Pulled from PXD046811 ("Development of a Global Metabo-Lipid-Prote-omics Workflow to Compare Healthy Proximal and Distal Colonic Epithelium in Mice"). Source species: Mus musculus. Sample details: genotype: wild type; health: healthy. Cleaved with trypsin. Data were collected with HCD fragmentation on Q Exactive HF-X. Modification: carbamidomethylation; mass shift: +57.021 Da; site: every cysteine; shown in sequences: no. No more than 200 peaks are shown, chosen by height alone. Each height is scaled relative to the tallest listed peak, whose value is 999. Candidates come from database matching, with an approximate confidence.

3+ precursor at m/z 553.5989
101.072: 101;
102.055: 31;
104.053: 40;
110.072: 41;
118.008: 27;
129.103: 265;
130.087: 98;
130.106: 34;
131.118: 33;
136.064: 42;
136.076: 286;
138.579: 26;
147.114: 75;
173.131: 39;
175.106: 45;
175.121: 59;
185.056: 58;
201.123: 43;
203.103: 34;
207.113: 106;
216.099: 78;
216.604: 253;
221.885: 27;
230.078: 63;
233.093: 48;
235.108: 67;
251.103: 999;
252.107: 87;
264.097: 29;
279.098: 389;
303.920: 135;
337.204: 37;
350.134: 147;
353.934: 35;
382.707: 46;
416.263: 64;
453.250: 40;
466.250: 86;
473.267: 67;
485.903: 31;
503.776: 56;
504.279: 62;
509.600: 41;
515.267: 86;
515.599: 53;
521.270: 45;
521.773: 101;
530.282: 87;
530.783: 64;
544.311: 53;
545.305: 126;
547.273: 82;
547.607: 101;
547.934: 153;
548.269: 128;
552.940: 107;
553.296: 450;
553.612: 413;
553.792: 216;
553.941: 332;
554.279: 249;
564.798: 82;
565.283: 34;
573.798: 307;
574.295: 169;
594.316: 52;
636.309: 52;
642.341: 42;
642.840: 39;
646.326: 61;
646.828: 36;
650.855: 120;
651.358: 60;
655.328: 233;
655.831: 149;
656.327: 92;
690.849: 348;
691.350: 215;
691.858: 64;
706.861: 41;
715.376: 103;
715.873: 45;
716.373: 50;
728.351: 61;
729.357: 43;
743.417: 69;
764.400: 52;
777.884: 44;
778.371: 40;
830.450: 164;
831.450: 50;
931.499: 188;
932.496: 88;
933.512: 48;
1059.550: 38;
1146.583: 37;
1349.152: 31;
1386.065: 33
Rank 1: DYAYSQTSGGRPGATK - 0.99
Formula: C70H107N21O26 | Precursor mass error: +3.2 ppm | Intensity explained: 53% | Bonds covered: 9 of 15 | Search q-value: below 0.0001 | Protein: Integrin alpha-2 (Itga2, Q62469) | Species: Mus musculus | Observed mass: 1657.775 Da | Order not fixed by the main ion series: D1-Y2, G9-R11, P12-T15
Peaks accounted for: 101.072 [immonium Q], 129.103 [y1-H2O], 130.087 [y1-NH3], 130.106 [y1-H2O isotope], 136.076 [immonium Y], 147.114 [y1], 207.113 [int. YA-CO], 216.099 [int. SQ], 235.108 [int. YA], 251.103 [a2], 252.107 [a2 isotope], 279.098 [b2], 350.134 [b3], 466.250 [y10++], 473.267 [y5], 521.270 [y11-H2O++], 521.773 [y11-NH3++], 530.282 [y11++], 530.783 [y11++ isotope], 564.798 [y12-H2O++], 565.283 [y12-NH3++], 573.798 [y12++], 574.295 [y12++ isotope], 646.326 [y13-H2O++], 646.828 [y13-H2O++ isotope], 655.328 [y13++], 655.831 [y13++ isotope], 656.327 [y13++ 2nd isotope], 690.849 [y14++], 691.350 [y14++ isotope], 691.858 [y14++ 2nd isotope], 743.417 [y8], 830.450 [y9], 831.450 [y9 isotope], 931.499 [y10], 932.496 [y10 isotope], 1059.550 [y11], 1146.583 [y12]